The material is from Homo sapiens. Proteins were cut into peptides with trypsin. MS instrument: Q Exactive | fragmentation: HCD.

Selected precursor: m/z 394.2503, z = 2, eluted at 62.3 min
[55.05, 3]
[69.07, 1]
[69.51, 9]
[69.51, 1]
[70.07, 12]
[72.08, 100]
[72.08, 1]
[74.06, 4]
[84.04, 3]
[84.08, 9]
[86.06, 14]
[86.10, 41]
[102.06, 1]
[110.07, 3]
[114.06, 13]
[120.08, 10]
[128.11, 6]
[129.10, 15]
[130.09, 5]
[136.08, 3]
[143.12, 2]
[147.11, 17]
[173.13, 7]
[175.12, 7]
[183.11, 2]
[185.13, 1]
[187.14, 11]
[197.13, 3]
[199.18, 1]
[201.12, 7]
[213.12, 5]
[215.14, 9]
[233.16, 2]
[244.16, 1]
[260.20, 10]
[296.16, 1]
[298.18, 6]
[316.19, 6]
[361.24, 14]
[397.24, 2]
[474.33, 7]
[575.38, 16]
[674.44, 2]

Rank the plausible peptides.
[Acetyl]-AVTITLK, 99%

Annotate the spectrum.
y(1) +K = 147.11, y(2) +L = 260.20, y(3) +T = 361.24, y(4) +I = 474.33, y(5) +T = 575.38, y(6) +V = 674.44, b(1) +[Acetyl]-A = 114.06, b(2) +V = 213.12, y(1)-H2O = 129.10, y(1)-NH3 = 130.09, b(3)-H2O = 296.16, a(1) = 86.06, a(2) = 185.13, internal-VT-CO = 173.13, internal-VT-H2O = 183.11, internal-TI-CO = 187.14, internal-TI-H2O = 197.13, internal-VT = 201.12, internal-TI = 215.14, internal-TIT-H2O = 298.18, internal-TIT = 316.19, V immonium = 72.08, T immonium = 74.06, K-NH3 immonium = 84.08, L/I immonium = 86.10

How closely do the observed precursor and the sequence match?
The error is +1.2 ppm, given a calculated m/z of 394.2498.

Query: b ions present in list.
b1 and b2.

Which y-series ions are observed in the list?
y1, y2, y3, y4, y5 and y6.